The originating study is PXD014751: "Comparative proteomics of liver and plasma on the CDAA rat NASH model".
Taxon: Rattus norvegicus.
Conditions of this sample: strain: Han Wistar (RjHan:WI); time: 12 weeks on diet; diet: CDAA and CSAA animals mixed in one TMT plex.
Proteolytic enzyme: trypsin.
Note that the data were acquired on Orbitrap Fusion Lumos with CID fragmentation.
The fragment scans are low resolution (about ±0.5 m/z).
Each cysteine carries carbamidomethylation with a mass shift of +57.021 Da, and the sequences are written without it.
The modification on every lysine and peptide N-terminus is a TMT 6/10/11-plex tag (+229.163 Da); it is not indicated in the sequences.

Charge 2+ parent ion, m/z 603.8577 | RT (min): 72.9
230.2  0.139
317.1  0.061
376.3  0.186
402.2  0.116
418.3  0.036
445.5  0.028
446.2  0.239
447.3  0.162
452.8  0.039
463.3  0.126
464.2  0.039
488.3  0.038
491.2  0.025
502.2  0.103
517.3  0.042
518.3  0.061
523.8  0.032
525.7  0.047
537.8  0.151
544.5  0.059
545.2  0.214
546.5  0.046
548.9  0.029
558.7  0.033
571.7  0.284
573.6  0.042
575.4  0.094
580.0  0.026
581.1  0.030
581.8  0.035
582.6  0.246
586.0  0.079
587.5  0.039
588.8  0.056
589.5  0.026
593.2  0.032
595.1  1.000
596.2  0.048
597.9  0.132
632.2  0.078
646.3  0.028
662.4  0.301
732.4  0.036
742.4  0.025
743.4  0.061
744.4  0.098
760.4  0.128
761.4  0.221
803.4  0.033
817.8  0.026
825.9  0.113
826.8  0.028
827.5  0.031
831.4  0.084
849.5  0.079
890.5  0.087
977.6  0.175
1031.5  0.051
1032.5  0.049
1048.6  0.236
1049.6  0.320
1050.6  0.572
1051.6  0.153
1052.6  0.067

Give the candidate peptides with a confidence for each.
SEVSQAK (confidence 99%)

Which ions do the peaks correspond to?
595.1: p-H2O++
662.4: y4
446.2: b2
761.4: y5
545.2: b3
376.3: y1
447.3: y2
760.4: b5
744.4: y5-NH3
575.4: y3
890.5: y6
831.4: b6
632.2: b4
317.1: b1
517.3: a3
418.3: a2
803.4: a6
742.4: b5-H2O

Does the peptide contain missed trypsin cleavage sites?
Zero missed sites.

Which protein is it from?
Ankycorbin (Rai14, Q5U312), residues 824 to 830.

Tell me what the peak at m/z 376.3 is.
The peak at m/z 376.3 is y1: the last residue (K), charge 1+.